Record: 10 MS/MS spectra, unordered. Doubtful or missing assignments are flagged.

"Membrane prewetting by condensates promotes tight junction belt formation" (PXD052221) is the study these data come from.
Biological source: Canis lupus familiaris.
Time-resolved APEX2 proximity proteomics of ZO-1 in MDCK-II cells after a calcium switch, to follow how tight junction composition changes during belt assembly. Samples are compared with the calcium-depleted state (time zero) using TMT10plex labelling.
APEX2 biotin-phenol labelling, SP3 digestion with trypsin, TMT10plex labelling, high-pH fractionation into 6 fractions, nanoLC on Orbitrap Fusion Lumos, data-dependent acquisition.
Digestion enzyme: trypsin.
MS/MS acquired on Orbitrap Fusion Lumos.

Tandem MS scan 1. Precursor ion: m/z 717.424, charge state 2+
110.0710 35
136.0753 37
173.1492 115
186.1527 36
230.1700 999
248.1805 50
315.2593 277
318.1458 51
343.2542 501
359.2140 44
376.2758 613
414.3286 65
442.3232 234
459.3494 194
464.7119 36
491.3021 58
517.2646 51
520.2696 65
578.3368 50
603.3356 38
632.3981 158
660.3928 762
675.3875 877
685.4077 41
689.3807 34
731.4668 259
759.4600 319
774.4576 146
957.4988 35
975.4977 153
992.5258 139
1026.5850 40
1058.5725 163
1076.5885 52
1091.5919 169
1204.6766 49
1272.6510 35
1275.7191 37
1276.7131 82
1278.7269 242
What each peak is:
tag ion: 230.1700
a(1): 315.2593
int VW[Dioxidation]: 318.1458
b(1): 343.2542
y(1): 376.2758
a(2): 414.3286
b(2): 442.3232
y(2): 491.3021
y(3): 578.3368
a(3): 632.3981
b(3): 660.3928
y(4): 675.3875
a(4): 731.4668
b(4): 759.4600
y(5): 774.4576
y(6)-NH3: 975.4977
y(6): 992.5258
b(7): 1058.5725
y(7): 1091.5919
Call: [TMT6plex]-LVW[Dioxidation]VPSDK[TMT6plex] (confidence 90%)
Modifications: a TMT 6/10/11-plex tag on the N-terminus, dioxidation on W3 and a TMT 6/10/11-plex tag on K8 | Formula: C61[13C]8H110N12[15N]2O18 | Order taken from the database: none

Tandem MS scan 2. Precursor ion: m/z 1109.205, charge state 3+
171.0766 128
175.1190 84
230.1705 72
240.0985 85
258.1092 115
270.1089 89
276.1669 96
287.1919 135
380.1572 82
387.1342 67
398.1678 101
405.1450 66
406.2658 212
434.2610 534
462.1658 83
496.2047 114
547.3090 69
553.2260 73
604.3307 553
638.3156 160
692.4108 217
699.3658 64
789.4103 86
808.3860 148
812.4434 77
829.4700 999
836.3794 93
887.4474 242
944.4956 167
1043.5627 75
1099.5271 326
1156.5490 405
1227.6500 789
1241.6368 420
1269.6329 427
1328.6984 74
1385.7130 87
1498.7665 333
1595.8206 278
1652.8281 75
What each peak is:
int P[Oxidation]G: 171.0766
y(1): 175.1190
tag ion: 230.1705
int P[Oxidation]GS-H2O: 240.0985
int P[Oxidation]GS: 258.1092
int GPD: 270.1089
y(2): 276.1669
b(1): 287.1919
int P[Oxidation]GSM[Oxidation]: 405.1450
a(2): 406.2658
b(2): 434.2610
int P[Oxidation]GSM[Oxidation]G: 462.1658
int P[Oxidation]P[Oxidation]GPD: 496.2047
b(3): 547.3090
int P[Oxidation]P[Oxidation]GPDG: 553.2260
b(4): 604.3307
y(6): 692.4108
b(5)-H2O: 699.3658
y(15)-H2O 2+: 789.4103
y(7)-NH3: 812.4434
y(7): 829.4700
b(7): 887.4474
y(8): 944.4956
y(9): 1043.5627
b(9): 1099.5271
b(10): 1156.5490
y(11): 1227.6500
a(11): 1241.6368
b(11): 1269.6329
y(12): 1328.6984
y(13): 1385.7130
y(14): 1498.7665
y(15): 1595.8206
y(16): 1652.8281
Call: [TMT6plex]-GFP[Oxidation]GP[Oxidation]P[Oxidation]GPDGLP[Oxidation]GSM[Oxidation]GPP[Oxidation]GTPSVDHGFLVTR (confidence 75%)

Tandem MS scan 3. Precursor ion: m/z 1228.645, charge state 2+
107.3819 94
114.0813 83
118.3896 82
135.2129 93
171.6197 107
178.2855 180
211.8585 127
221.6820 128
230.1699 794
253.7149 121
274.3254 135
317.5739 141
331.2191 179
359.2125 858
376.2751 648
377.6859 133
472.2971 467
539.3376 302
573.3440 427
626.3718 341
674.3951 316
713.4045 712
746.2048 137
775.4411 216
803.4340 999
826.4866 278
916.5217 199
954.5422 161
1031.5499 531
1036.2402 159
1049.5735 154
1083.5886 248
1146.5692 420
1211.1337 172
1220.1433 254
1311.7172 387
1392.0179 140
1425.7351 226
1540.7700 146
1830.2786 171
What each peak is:
tag ion: 230.1699
a(1): 331.2191
b(1): 359.2125
y(1): 376.2751
b(2): 472.2971
y(2): 539.3376
b(3): 573.3440
y(3): 626.3718
b(4): 674.3951
y(4): 713.4045
a(5): 775.4411
b(5): 803.4340
y(5): 826.4866
b(6): 916.5217
y(6): 954.5422
b(7): 1031.5499
y(7): 1083.5886
b(8): 1146.5692
prec-NH3 2+: 1220.1433
y(10): 1425.7351
y(11): 1540.7700
Call: [TMT6plex]-ELTTEIDN[Deamidated]NIEQISSYK[TMT6plex] (confidence 98%)
Modifications: a TMT 6/10/11-plex tag on the N-terminus, deamidation on N8 and a TMT 6/10/11-plex tag on K17 | Formula: C101[13C]8H176N22[15N]2O39 | Order taken from the database: N9-I10

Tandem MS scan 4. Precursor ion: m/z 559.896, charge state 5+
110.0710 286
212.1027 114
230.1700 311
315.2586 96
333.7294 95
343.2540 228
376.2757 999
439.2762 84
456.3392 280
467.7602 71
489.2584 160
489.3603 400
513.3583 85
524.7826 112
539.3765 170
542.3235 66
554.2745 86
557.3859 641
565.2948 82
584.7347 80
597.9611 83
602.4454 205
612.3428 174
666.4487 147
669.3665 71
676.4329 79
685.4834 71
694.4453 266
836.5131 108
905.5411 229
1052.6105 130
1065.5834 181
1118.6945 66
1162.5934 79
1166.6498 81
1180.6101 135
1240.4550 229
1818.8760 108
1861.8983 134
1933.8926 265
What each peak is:
imm. H: 110.0710
int PN: 212.1027
tag ion: 230.1700
a(1): 315.2586
b(1): 343.2540
y(1): 376.2757
b(2): 456.3392
y(2): 489.3603
b(3)-H2O: 539.3765
b(3): 557.3859
y(3): 602.4454
b(9) 2+: 612.3428
a(4): 666.4487
b(10) 2+: 669.3665
b(4)-H2O: 676.4329
y(4)-CH4SO: 685.4834
b(4): 694.4453
b(6): 905.5411
b(7): 1052.6105
b(8): 1166.6498
y(8)-CH4SO: 1180.6101
b(14): 1818.8760
b(15): 1933.8926
Call: [TMT6plex]-IITHPNFNGNTLDNDIM[Oxidation]LIK[TMT6plex] + a calcium ion in place of two protons (+37.947 Da) (site open) (confidence 90%)

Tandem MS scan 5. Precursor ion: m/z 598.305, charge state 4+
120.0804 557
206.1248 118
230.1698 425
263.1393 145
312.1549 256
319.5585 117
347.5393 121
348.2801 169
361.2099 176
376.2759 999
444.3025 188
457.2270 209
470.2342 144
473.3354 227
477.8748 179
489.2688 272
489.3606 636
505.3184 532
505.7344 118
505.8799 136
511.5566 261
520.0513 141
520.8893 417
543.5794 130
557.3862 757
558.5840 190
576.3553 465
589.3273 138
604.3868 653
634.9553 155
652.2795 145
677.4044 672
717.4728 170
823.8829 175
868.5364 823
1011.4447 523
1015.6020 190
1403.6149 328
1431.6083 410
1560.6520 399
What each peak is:
tag ion: 230.1698
b(1): 361.2099
y(1): 376.2759
b(2): 489.2688
y(2): 489.3606
a(3): 589.3273
y(3): 604.3868
y(4): 717.4728
b(6): 1011.4447
a(9): 1403.6149
b(9): 1431.6083
b(10): 1560.6520
Call: [TMT6plex]-MQQQLDEYQELLDIK[TMT6plex] and a calcium ion in place of two protons (+37.947 Da), position not fixed by the fragments (confidence 90%)

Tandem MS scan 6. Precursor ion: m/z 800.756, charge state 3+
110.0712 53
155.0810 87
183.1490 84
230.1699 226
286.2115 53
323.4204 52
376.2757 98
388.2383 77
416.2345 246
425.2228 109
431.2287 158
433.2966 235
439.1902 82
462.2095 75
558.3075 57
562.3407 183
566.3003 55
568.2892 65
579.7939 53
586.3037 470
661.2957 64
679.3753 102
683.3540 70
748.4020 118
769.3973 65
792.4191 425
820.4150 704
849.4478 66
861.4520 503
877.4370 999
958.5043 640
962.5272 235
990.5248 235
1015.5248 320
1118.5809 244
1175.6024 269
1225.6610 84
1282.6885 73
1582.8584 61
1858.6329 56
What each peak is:
imm. H: 110.0712
int GP: 155.0810
tag ion: 230.1699
y(1): 376.2757
a(2): 388.2383
b(2): 416.2345
y(6) 2+: 431.2287
y(2): 433.2966
int P[Oxidation]GPHG: 462.2095
a(4): 558.3075
y(3): 562.3407
b(4)-H2O: 568.2892
b(10)-NH3 2+: 579.7939
b(4): 586.3037
b(5): 683.3540
y(5): 748.4020
a(6): 792.4191
b(6): 820.4150
a(7): 849.4478
y(6): 861.4520
b(7): 877.4370
y(7): 958.5043
a(8): 962.5272
b(8): 990.5248
y(8): 1015.5248
b(9): 1118.5809
b(10): 1175.6024
y(10): 1225.6610
y(11): 1282.6885
Call: [TMT6plex]-GEP[Oxidation]GPHGIQGPIGPP[Oxidation]GEEGK[TMT6plex] (confidence 75%)

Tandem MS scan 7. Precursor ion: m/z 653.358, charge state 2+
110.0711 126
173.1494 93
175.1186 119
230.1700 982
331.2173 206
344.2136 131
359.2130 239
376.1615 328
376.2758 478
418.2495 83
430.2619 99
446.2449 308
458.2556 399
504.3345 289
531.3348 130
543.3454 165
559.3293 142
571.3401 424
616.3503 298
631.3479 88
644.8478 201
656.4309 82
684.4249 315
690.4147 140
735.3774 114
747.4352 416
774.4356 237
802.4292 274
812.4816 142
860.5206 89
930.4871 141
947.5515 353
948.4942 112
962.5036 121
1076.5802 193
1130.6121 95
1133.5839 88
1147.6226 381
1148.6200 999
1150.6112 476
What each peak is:
y(1): 175.1186
tag ion: 230.1700
b(1): 344.2136
y(2)-NH3: 376.1615
a(2): 430.2619
b(2): 458.2556
a(3): 543.3454
b(3): 571.3401
prec-NH3 2+: 644.8478
a(4): 656.4309
b(4): 684.4249
y(5): 735.3774
b(5): 812.4816
y(7): 962.5036
Call: [TMT6plex]-NNIIQTW[Dioxidation]R (confidence 90%)
Modifications: a TMT 6/10/11-plex tag on the N-terminus and dioxidation on W7 | Formula: C54[13C]4H93N16[15N]O17 | Order taken from the database: T6-W7

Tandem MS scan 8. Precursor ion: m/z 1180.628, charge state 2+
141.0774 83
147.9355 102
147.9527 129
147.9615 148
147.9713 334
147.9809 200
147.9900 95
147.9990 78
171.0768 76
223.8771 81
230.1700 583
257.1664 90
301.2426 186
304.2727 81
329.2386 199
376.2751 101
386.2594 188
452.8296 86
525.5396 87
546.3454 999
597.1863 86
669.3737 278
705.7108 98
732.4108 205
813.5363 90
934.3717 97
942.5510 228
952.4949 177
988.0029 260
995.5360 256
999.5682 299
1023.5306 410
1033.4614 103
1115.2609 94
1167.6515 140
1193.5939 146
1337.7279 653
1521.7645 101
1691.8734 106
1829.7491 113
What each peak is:
int GP[Oxidation]: 171.0768
tag ion: 230.1700
a(1): 301.2426
b(1): 329.2386
y(1): 376.2751
b(2): 386.2594
y(3): 546.3454
b(5): 669.3737
y(5): 732.4108
y(7): 942.5510
b(8): 952.4949
y(19) 2+: 988.0029
a(9): 995.5360
y(8): 999.5682
b(9): 1023.5306
y(10): 1167.6515
b(11): 1193.5939
y(12): 1337.7279
y(16): 1691.8734
Call: [TMT6plex]-VGP[Oxidation]P[Oxidation]GP[Oxidation]P[Oxidation]GAP[Oxidation]GPAGPLGEP[Oxidation]GK[TMT6plex] (confidence 75%)

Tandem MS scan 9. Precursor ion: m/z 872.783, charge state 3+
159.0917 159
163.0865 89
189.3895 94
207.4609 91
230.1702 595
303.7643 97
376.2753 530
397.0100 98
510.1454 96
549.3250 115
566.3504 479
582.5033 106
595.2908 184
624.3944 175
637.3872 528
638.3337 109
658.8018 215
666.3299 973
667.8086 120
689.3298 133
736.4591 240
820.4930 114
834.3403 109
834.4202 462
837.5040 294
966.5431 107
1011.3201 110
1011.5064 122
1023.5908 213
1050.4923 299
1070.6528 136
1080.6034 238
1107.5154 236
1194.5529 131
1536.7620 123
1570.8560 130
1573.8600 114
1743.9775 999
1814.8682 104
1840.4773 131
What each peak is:
imm. W: 159.0917
tag ion: 230.1702
y(1): 376.2753
y(2)-NH3: 549.3250
y(2): 566.3504
b(3): 595.2908
y(3): 637.3872
a(4): 638.3337
b(4): 666.3299
y(4): 736.4591
b(6): 834.4202
y(5): 837.5040
y(6): 1023.5908
b(8): 1050.4923
y(7): 1080.6034
b(9): 1107.5154
b(10): 1194.5529
Call: [TMT6plex]-YDSAPATDGSGTALGWTVAW[Trp->Kynurenin]K[TMT6plex] (confidence 90%)
Modifications: a TMT 6/10/11-plex tag on the N-terminus, oxidation to kynurenine on W20 and a TMT 6/10/11-plex tag on K21 | Formula: C112[13C]8H180N26[15N]2O37 | Order taken from the database: Y1-S3, P5-A6, T7-D8, G11-L14

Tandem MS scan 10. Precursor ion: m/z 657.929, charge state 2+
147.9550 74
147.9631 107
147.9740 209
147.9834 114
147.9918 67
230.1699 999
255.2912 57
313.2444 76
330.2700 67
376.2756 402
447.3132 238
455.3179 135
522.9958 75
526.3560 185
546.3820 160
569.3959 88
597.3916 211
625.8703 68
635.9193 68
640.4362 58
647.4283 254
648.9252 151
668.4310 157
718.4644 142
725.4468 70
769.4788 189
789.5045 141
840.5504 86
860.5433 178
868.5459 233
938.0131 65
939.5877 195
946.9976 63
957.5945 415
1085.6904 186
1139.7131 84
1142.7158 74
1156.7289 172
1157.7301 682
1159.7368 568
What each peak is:
tag ion: 230.1699
a(1): 330.2700
y(1): 376.2756
y(2): 447.3132
b(2): 455.3179
b(3): 526.3560
y(3): 546.3820
a(4): 569.3959
b(4): 597.3916
a(5): 640.4362
y(4): 647.4283
prec-H2O 2+: 648.9252
b(5): 668.4310
y(5): 718.4644
b(6): 769.4788
y(6): 789.5045
a(7): 840.5504
y(7): 860.5433
b(7): 868.5459
b(8): 939.5877
y(8): 957.5945
Call: K[TMT6plex]PAAATVAK[TMT6plex] (confidence 90%) / [TMT6plex]-KPAAATVAK[TMT6plex] (confidence 5%)
Modifications: a TMT 6/10/11-plex tag on K1 and a TMT 6/10/11-plex tag on K9 | Formula: C54[13C]8H109N13[15N]2O15 | Order taken from the database: none